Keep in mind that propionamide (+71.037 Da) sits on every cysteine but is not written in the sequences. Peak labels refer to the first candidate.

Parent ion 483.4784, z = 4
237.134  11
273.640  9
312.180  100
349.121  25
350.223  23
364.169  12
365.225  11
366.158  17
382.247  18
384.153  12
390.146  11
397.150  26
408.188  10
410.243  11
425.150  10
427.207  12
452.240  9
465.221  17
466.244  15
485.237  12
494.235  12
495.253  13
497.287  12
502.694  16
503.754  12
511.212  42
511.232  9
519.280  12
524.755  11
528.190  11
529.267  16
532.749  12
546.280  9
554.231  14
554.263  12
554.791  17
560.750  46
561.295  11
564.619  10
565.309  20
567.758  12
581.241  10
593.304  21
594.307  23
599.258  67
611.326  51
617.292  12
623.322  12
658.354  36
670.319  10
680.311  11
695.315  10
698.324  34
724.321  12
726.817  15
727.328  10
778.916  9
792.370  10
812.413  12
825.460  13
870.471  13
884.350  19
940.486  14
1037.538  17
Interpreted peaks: y2 +HR at 312.18, y3 +N[Deamidated] at 427.21, y5 +DG at 599.26, y6 +V at 698.32, y13^2 at 726.82, b2 +VH at 237.13, b3 +L at 350.22, b5 +EN at 593.30, b10^2 at 560.75, b11^2 +I at 617.29, y5-H2O at 581.24, y6-H2O at 680.31, b9-H2O^2 at 494.24, a5 at 565.31, internal NMGS at 390.15, internal GSHD at 397.15
Leading candidate: VHLENMGSHDIVDGN[Deamidated]HR
Assignment confidence: almost certain, 98%
Mods: deamidation on N15
Formula: C79H123N27O28S
Monoisotopic mass: 1929.8752 Da
Precursor mass error: +4.8 ppm
Bonds covered: 9 of 16
Order not fixed by the main ion series: V1-H2, M6-D10, D13-G14, H16-R17

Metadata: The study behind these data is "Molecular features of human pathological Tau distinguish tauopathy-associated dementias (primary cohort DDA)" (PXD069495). Organism: Homo sapiens. Experimental condition: material: cerebral cortex; clinical group: Alzheimer disease; extract: sarkosyl-insoluble fraction. Digestion of the proteins employed trypsin. The mass spectrometer was timsTOF Pro.